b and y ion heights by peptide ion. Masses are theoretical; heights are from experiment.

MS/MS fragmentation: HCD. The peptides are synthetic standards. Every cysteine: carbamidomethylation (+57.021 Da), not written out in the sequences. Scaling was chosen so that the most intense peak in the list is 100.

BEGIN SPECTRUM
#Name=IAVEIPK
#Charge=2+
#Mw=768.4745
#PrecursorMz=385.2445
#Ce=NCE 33
147.11;10.49(y1) 185.13;14.11(b2) 244.17;100.00(y2) 284.20;1.02(b3) 293.18;0.36(y5²⁺)
357.25;10.60(y3) 413.24;3.11(b4) 486.29;4.59(y4) 585.36;9.77(y5) 656.40;13.81(y6)
END SPECTRUM

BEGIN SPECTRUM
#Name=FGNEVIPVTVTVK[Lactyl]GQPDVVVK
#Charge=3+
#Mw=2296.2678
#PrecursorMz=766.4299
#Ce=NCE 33
147.11;21.15(y1) 173.13;26.64(y3²⁺) 205.10;5.97(b2) 246.18;15.30(y2) 319.14;12.84(b3)
328.70;1.75(y6²⁺) 345.25;18.33(y3) 444.32;14.23(y4) 448.18;19.86(b4) 521.30;6.67(y9²⁺)
547.25;24.88(b5) 559.34;2.74(y5) 570.83;2.37(y10²⁺) 656.40;71.63(y6) 660.34;37.77(b6)
757.39;2.13(b7) 784.46;8.33(y7) 819.48;2.36(y15²⁺) 841.48;100.00(y8) 856.46;9.22(b8)
957.50;9.53(b9) 1041.59;59.42(y9) 1056.57;5.51(b10) 1140.66;21.03(y10) 1157.62;2.02(b11)
1241.71;24.45(y11) 1340.78;4.34(y12) 1441.83;5.83(y13)
END SPECTRUM

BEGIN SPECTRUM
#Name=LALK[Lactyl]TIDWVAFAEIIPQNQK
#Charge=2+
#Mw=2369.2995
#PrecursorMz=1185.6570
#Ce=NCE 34
147.11;1.63(y1) 185.13;4.68(b2) 275.17;1.68(y2) 298.21;2.84(b3) 389.21;14.07(y3)
498.33;3.62(b4) 517.27;2.75(y4) 599.38;3.30(b5) 614.33;100.00(y5) 727.41;9.45(y6)
827.49;3.50(b7) 840.49;2.12(y7) 886.47;1.05(y15²⁺) 969.54;2.75(y8) 1013.57;2.59(b8)
1040.57;3.51(y9) 1112.64;1.78(b9) 1187.64;3.24(y10) 1258.68;7.11(y11) 1357.75;3.42(y12)
1658.85;1.81(y14)
END SPECTRUM

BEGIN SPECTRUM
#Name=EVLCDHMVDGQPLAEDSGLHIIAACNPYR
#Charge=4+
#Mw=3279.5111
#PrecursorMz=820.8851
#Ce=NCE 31
175.12;54.59(y1) 229.12;46.78(b2) 338.18;9.55(y2) 342.20;21.13(b3) 355.16;3.49(y5²⁺)
426.20;4.92(y7²⁺) 435.24;5.29(y3) 549.28;5.16(y4) 596.29;1.29(y16³⁺) 607.81;8.64(y10²⁺)
617.26;2.82(b5) 642.77;20.13(b11²⁺) 664.35;9.85(y11²⁺) 666.34;13.75(y18³⁺) 691.30;8.10(b12²⁺)
692.86;2.49(y12²⁺) 709.31;17.07(y5) 735.33;2.78(b20³⁺) 736.38;15.83(y13²⁺) 754.32;4.36(b6)
780.35;25.20(y6) 793.89;23.65(y14²⁺) 799.39;5.56(y22³⁺) 851.38;53.32(y7) 858.41;16.93(y15²⁺)
885.36;12.40(b7) 893.93;71.14(y16²⁺) 911.42;7.18(b25³⁺) 950.47;45.80(y17²⁺) 964.47;42.41(y8)
984.43;3.00(b8) 999.00;100.00(y18²⁺) 1077.55;24.00(y9) 1099.45;11.41(b9) 1156.48;6.29(b10)
1198.59;8.04(y22²⁺) 1214.61;20.90(y10) 1264.11;3.98(y23²⁺) 1284.53;40.16(b11) 1327.69;3.52(y11)
1384.72;2.83(y12) 1471.75;1.45(y13) 1786.85;1.72(y16)
END SPECTRUM

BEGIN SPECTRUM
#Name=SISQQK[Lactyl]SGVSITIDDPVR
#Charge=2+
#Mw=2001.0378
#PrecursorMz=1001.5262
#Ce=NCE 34
175.12;18.09(y1) 201.12;16.74(b2) 274.19;1.10(y2) 288.16;6.03(b3) 371.24;100.00(y3)
416.21;5.33(b4) 486.27;26.07(y4) 544.27;14.29(b5) 601.29;11.79(y5) 714.38;7.76(y6)
744.39;4.87(b6) 815.43;32.64(y7) 888.44;2.80(b8) 928.51;11.52(y8) 987.51;2.24(b9)
1015.54;59.38(y9) 1114.61;11.66(y10) 1171.63;41.63(y11) 1258.66;78.03(y12) 1458.78;34.40(y13)
1586.84;9.20(y14) 1801.93;3.14(y16)
END SPECTRUM

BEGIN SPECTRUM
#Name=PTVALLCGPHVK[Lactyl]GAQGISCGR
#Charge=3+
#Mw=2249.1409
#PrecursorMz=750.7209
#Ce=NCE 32
175.12;38.55(y1) 199.11;100.00(b2) 232.14;2.74(y2) 298.18;49.19(b3) 369.21;63.04(b4)
482.30;22.35(b5) 553.27;4.92(y10²⁺) 595.38;1.80(b6) 649.31;7.40(y6) 748.38;20.62(y14²⁺)
755.41;32.25(b7) 812.43;4.03(b8) 829.94;6.08(b16²⁺) 905.43;25.56(y9) 930.00;1.42(b18²⁺)
941.47;39.75(y17²⁺) 1077.05;0.62(y20²⁺) 1495.74;4.68(y14)
END SPECTRUM

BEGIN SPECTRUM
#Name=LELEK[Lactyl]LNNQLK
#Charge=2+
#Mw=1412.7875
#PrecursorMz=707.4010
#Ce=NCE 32
147.11;23.19(y1) 243.13;100.00(b2) 260.20;10.13(y2) 356.22;13.98(b3) 365.22;0.12(y6²⁺)
388.26;6.20(y3) 465.27;7.40(y7²⁺) 485.26;7.93(b4) 502.30;12.93(y4) 513.78;0.93(b8²⁺)
529.80;4.19(y8²⁺) 586.34;6.44(y9²⁺) 616.34;31.15(y5) 634.35;0.65(b10²⁺) 685.38;5.35(b5)
729.43;38.11(y6) 798.46;0.63(b6) 912.50;8.49(b7) 929.54;38.40(y7) 1026.55;1.29(b8)
1058.58;29.93(y8) 1171.67;27.71(y9) 1300.71;5.17(y10)
END SPECTRUM